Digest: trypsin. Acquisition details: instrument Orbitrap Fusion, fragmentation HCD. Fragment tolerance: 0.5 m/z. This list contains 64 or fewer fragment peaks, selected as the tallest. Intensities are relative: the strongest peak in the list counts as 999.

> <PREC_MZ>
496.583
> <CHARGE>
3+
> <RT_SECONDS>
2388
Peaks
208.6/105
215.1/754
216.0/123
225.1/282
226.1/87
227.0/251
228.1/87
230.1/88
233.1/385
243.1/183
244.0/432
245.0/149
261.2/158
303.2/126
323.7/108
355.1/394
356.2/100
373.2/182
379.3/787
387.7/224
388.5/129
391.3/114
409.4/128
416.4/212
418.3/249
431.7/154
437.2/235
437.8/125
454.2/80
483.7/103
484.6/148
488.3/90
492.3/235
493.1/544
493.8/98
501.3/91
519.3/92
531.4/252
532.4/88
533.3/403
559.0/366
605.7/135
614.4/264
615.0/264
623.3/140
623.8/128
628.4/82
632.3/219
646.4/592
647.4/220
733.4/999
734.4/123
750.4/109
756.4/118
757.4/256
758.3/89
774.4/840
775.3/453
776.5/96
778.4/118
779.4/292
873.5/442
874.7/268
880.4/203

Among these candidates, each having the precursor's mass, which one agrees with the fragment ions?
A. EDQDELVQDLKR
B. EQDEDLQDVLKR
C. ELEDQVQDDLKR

C (ELEDQVQDDLKR).

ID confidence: 99%
Fragment assignments:
a2: 215.1
b2-18: 225.1
b2: 243.1
y2: 303.2
y5(2+): 323.7
y6(2+): 387.7
y3: 416.4
y7(2+): 437.2
y8(2+): 501.3
y4: 531.4
y4 isotope: 532.4
y9(2+): 559.0
y10(2+): 623.3
y5: 646.4
y5 isotope: 647.4
y6: 774.4
y6 isotope: 775.3
y7: 873.5